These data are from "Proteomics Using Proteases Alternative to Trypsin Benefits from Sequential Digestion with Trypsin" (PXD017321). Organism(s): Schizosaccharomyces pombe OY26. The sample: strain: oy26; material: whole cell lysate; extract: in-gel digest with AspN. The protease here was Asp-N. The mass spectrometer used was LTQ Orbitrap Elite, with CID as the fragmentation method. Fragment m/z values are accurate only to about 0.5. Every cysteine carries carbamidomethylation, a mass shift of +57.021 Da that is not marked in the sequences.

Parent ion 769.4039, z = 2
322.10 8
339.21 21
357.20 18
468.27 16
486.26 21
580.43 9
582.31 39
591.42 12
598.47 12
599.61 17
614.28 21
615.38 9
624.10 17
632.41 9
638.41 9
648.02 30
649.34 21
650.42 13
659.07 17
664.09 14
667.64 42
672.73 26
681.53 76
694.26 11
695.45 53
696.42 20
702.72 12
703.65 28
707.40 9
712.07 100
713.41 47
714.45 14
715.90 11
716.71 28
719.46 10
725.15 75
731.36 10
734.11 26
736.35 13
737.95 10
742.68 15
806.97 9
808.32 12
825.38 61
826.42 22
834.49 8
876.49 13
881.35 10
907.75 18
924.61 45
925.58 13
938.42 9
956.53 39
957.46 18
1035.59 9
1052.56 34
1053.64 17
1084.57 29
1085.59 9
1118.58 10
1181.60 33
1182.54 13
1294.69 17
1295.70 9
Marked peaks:
- y5, 582.31
- y7, 825.38
- y8, 924.61
- y9, 1052.56
- y10, 1181.60
- y11, 1294.69
- y11^2, 648.02
- y12^2, 712.07
- b3, 357.20
- b4, 486.26
- b5, 614.28
- b6, 713.41
- b8, 956.53
- b9, 1084.57
- b11^2, 681.53
- b12^2, 725.15
- y3-18, 322.10
- b3-18, 339.21
- b4-18, 468.27
- b6-18, 695.45
- b8-18, 938.42
- b5 isotope, 615.38
- b6 isotope, 714.45
- y7 isotope, 826.42
- y8 isotope, 925.58
- b8 isotope, 957.46
- y9 isotope, 1053.64
- b9 isotope, 1085.59
- y10 isotope, 1182.54
- y11 isotope, 1295.70
Interpretation: DKLEKVGWKNYSA
Certainty: 99%
Modifications: none | Calculated monoisotopic mass: 1536.7936 Da | Backbone bonds with an ion: 10 of 12 | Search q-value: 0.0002 | Protein match: Phosphoribosylaminoimidazole carboxylase (ade6, P15567) | Neutral mass: 1536.793 Da | Order taken from the database: G7-W8, N10-Y11